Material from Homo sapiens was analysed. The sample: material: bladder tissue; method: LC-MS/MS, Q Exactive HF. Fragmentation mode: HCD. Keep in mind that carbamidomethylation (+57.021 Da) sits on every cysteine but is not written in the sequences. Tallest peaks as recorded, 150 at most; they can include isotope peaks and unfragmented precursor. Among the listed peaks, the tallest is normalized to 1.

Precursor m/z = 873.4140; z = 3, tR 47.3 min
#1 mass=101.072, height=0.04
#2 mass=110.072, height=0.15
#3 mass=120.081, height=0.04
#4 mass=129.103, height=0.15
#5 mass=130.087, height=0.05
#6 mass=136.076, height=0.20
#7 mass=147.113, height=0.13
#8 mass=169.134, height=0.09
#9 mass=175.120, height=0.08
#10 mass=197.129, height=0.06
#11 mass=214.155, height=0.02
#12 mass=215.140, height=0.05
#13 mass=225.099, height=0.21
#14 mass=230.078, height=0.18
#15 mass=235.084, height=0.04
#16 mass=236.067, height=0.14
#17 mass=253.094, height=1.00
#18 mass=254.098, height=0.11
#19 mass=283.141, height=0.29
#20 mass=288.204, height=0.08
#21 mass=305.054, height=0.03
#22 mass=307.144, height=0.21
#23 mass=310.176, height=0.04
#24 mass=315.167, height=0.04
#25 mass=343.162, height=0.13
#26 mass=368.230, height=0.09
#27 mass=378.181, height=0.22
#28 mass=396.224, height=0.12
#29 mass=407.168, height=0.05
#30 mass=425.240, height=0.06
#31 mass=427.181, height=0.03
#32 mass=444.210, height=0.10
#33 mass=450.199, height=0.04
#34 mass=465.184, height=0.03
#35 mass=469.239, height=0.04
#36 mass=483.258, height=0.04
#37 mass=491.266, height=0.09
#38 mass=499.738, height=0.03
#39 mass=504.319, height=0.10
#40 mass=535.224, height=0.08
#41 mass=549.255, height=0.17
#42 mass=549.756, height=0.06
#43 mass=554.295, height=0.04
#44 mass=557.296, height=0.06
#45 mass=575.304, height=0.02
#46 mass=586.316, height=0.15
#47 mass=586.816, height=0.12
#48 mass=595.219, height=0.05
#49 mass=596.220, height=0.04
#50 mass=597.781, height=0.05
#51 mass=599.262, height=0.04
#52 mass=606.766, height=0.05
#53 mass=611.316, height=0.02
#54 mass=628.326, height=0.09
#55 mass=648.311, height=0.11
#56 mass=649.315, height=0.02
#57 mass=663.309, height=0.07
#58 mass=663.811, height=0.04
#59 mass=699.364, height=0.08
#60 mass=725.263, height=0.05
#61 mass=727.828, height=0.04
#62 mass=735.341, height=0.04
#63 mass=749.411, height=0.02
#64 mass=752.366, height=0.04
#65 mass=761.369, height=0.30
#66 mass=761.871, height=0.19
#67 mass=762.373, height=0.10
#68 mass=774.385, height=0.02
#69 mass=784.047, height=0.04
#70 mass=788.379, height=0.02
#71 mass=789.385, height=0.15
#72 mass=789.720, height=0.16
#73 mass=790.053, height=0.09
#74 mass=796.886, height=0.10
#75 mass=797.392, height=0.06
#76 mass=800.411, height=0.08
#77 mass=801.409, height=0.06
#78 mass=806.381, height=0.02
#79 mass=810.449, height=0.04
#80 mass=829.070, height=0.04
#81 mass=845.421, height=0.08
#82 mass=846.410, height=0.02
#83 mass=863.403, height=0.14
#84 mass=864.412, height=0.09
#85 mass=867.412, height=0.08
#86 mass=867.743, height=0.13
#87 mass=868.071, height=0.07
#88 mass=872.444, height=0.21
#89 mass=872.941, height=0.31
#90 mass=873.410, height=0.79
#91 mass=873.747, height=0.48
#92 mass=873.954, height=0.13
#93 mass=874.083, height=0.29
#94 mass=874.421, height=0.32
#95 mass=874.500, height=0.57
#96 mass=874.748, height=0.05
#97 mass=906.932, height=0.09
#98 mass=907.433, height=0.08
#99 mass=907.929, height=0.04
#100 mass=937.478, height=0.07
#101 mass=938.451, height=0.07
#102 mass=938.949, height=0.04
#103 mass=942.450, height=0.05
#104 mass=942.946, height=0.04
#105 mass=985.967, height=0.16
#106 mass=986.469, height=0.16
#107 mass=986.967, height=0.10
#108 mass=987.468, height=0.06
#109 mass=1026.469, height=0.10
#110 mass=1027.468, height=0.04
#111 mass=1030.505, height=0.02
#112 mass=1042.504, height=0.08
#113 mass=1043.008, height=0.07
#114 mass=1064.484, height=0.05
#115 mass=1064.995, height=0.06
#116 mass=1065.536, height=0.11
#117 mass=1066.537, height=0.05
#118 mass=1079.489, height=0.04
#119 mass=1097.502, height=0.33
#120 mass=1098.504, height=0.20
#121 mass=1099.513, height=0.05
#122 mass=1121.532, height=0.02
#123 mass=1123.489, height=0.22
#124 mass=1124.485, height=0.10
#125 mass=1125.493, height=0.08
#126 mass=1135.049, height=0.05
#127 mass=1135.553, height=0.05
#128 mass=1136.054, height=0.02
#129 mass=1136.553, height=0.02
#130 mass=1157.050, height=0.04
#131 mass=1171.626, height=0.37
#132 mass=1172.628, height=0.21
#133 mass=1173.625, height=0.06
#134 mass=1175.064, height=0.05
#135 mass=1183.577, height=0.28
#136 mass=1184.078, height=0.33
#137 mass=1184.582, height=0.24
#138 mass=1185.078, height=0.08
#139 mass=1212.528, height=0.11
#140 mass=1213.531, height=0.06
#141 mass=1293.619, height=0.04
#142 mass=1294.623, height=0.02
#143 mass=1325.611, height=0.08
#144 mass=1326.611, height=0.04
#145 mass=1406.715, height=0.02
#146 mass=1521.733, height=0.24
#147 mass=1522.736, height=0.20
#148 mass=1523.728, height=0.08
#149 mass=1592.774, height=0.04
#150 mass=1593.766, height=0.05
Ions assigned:
y_1 147.113
y_2 307.144
y_3 378.181
y_4 491.266
y_5 628.326
y_6 699.364
y_7 800.411
y_8 937.478
y_8 2+ 469.239
y_10 1212.528
y_10 2+ 606.766
y_11 1325.611
y_11 2+ 663.309
y_14 1592.774
y_14 2+ 796.886
y_16 2+ 906.932
y_17 2+ 942.450
y_18 2+ 985.967
y_19 2+ 1042.504
y_21 2+ 1135.049
y_22 2+ 1183.577
y_22 3+ 789.385
b_2 253.094
b_4 407.168
b_5 535.224
b_6 648.311
b_7 735.341
b_8 806.381
b_9 863.403
b_10 1026.469
b_11 1097.502
b_11 2+ 549.255
b_12 2+ 597.781
b_13 1293.619
b_14 1406.715
b_15 1521.733
b_15 2+ 761.369
b_20 2+ 1064.484
y_1-H2O 129.103
y_1-NH3 130.087
y_22-NH3 2+ 1175.064
b_2-H2O 235.084
b_2-NH3 236.067
b_11-H2O 1079.489
b_15-H2O 2+ 752.366
a_2 225.099
precursor-H2O 3+ 867.412
precursor 3+ 873.410
internal-PV-CO 169.134
internal-PV 197.129
internal-PGQ 283.141
internal-PGQI 396.224
internal-PVLD 425.240
internal-PGQIS 483.258
internal-PGQISA 554.295
imm Q 101.072
imm H 110.072
imm Y 136.076
b_2 isotope 254.098
b_11 2+ isotope 549.756
b_6 isotope 649.315
y_11 2+ isotope 663.811
b_15 2+ isotope 761.871
b_15 2+ 2nd isotope 762.373
y_22 3+ isotope 789.720
y_22 3+ 2nd isotope 790.053
y_14 2+ isotope 797.392
y_7 isotope 801.409
b_9 isotope 864.412
precursor-H2O 3+ isotope 867.743
precursor-H2O 3+ 2nd isotope 868.071
precursor 3+ isotope 873.747
precursor 3+ 2nd isotope 874.083
precursor 3+ 3rd isotope 874.421
y_16 2+ isotope 907.433
y_16 2+ 2nd isotope 907.929
y_17 2+ isotope 942.946
y_18 2+ isotope 986.469
y_18 2+ 2nd isotope 986.967
y_18 2+ 3rd isotope 987.468
b_10 isotope 1027.468
y_19 2+ isotope 1043.008
b_20 2+ isotope 1064.995
b_11 isotope 1098.504
b_11 2nd isotope 1099.513
y_21 2+ isotope 1135.553
y_21 2+ 2nd isotope 1136.054
y_21 2+ 3rd isotope 1136.553
y_22 2+ isotope 1184.078
y_22 2+ 2nd isotope 1184.582
y_22 2+ 3rd isotope 1185.078
y_10 isotope 1213.531
b_13 isotope 1294.623
y_11 isotope 1326.611
b_15 isotope 1522.736
b_15 2nd isotope 1523.728
y_14 isotope 1593.766
Ranking:
#1 N(+0.98)HPGQISAGYAPVLDCHTAHIACK (prob. 99%)
Mods: deamidation on N1 | Theoretical neutral mass: 2617.2166 Da | Mass error: +1.4 ppm | Intensity explained: 72% | Protein: Elongation factor 1-alpha 1 (EEF1A1, P68104) | Location: 348-371 | Measured neutral mass: 2617.220 Da